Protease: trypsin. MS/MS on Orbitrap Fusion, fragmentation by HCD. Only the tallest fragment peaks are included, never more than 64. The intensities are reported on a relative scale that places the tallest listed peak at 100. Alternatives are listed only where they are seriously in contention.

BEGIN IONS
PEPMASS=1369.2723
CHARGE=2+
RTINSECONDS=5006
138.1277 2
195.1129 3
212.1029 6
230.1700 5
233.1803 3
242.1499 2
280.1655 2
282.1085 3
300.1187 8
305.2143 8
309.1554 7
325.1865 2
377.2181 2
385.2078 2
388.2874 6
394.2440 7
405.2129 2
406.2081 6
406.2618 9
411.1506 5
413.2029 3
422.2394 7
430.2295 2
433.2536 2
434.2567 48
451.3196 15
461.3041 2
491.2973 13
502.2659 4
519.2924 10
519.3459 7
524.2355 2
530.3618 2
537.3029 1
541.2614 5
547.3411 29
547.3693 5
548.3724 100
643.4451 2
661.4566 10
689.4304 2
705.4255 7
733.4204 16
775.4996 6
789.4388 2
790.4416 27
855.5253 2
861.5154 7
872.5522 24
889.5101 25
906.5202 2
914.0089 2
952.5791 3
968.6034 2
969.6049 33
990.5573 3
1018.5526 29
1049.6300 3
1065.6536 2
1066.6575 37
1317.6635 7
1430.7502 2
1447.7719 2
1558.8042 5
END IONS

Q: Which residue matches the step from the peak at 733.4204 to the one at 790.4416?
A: That is a gap of 57.0212, so it matches glycine (G) (residue mass 57.0215).

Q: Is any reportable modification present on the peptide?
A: Yep: a TMTpro tag on the N-terminus and a TMTpro tag on K19.

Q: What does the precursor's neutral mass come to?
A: Subtract 1.00728 from the m/z and multiply the result by 2: 2736.530 Da.

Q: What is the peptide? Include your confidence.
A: [TMTpro]-EIWGVEPSDLQIPPPNLPK[TMTpro] 0.99

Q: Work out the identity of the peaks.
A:
451.3196 y1
548.3724 y2
661.4566 y3
775.4996 y4
872.5522 y5
969.6049 y6
1066.6575 y7
434.2567 b1
547.3411 b2
733.4204 b3
790.4416 b4
889.5101 b5
1018.5526 b6
1317.6635 b9
1430.7502 b10
1558.8042 b11
530.3618 y2-H2O
643.4451 y3-H2O
855.5253 y5-NH3
952.5791 y6-NH3
1049.6300 y7-NH3
406.2618 a1
519.3459 a2
705.4255 a3
861.5154 a5
990.5573 a6
195.1129 internal PP
212.1029 internal PN
242.1499 internal LQ
282.1085 internal PSD-H2O
300.1187 internal PSD
309.1554 internal PPN
325.1865 internal PNL
406.2081 internal PPPN
413.2029 internal VEPS
422.2394 internal PPNL
519.2924 internal PPPNL
541.2614 internal PSDLQ
305.2143 cleaved tag

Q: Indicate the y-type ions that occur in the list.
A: y1, y2, y3, y4, y5, y6 and y7.